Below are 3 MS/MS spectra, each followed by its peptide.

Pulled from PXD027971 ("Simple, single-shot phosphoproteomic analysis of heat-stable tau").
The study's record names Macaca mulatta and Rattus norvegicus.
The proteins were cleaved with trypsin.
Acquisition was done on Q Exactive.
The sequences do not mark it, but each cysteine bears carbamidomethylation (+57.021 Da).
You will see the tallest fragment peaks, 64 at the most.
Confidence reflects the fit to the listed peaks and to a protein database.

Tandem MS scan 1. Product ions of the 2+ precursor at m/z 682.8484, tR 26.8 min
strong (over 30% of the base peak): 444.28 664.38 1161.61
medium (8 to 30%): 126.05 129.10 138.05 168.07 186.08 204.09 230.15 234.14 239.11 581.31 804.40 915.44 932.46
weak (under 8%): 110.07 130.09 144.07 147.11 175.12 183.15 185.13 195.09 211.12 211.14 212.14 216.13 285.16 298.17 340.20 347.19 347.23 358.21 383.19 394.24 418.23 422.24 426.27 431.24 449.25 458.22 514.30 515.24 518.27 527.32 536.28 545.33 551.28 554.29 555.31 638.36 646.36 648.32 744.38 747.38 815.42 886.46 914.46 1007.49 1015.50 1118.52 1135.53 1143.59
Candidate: TKQGVTEAAEK plus O-linked sugar of composition HexNAc1 (+203.079 Da), site not determined (90%)
Observed mass: 1363.682 Da
What each peak is: 147.11 y1+ | 347.19 y3+ | 418.23 y4+ | 648.32 y6+ | 747.38 y7+ | 804.40 y8+ | 932.46 y9+ | 230.15 b2+ | 358.21 b3+ | 514.30 b5+ | 744.38 b7+ | 815.42 b8+ | 886.46 b9+ | 1015.50 b10+ | 129.10 y1-H2O+ | 130.09 y1-NH3+ | 915.44 y9-NH3+ | 458.22 y9-NH3++ | 212.14 b2-H2O+ | 340.20 b3-H2O+ | 138.05 oxonium HexNAc fragment | 144.07 oxonium HexNAc fragment | 168.07 oxonium HexNAc-2H2O | 186.08 oxonium HexNAc-H2O | 204.09 oxonium HexNAc | 581.31 Y0++ | 1161.61 Y0+ | 285.16 internal QGV

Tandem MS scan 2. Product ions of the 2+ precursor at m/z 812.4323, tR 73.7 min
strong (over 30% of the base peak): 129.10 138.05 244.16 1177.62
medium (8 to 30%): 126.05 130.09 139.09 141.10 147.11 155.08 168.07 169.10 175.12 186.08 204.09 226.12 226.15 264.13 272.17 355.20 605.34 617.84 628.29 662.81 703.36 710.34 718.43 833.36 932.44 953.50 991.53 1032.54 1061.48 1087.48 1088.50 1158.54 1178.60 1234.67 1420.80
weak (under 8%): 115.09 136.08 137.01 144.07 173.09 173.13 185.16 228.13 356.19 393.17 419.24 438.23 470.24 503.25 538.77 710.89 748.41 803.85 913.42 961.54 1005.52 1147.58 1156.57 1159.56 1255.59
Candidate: VSPAIHITAATDPK with O-linked sugar of composition HexNAc1 (+203.079 Da) (unlocalised) (90%)
Observed mass: 1622.850 Da
What each peak is: 147.11 y1+ | 244.16 y2+ | 703.36 y7+ | 953.50 y9+ | 1234.67 y12+ | 617.84 y12++ | 355.20 b4+ | 605.34 b6+ | 718.43 b7+ | 961.54 b10+ | 1177.62 b12+ | 129.10 y1-H2O+ | 130.09 y1-NH3+ | 226.15 y2-H2O+ | 169.10 b2-H2O+ | 138.05 oxonium HexNAc fragment | 144.07 oxonium HexNAc fragment | 168.07 oxonium HexNAc-2H2O | 186.08 oxonium HexNAc-H2O | 204.09 oxonium HexNAc | 710.89 Y0++ | 155.08 internal TA-H2O | 173.09 internal TA | 419.24 internal PAIH

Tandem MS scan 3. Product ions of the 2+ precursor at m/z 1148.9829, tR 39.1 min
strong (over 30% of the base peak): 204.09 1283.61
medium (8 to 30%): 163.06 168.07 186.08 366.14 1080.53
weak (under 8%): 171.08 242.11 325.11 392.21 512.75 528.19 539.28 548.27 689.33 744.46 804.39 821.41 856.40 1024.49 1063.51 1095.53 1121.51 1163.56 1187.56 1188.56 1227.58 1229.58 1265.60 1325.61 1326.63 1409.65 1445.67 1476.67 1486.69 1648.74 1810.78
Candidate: STAPAN(+1216.42)FSSAK (90%)
Intensity explained: 82%
Observed mass: 2295.951 Da
What each peak is: 392.21 y4+ | 539.28 y5+ | 821.41 y8+ | 689.33 b7+ | 804.39 y8-NH3+ | 171.08 b2-H2O+ | 242.11 b3-H2O+ | 168.07 oxonium HexNAc-2H2O | 186.08 oxonium HexNAc-H2O | 204.09 oxonium HexNAc | 366.14 oxonium HexHexNAc | 528.19 oxonium Hex2HexNAc | 1080.53 Y0+ | 1283.61 Y1+ | 1486.69 Y2+ | 1648.74 Y3+ | 1810.78 Y4+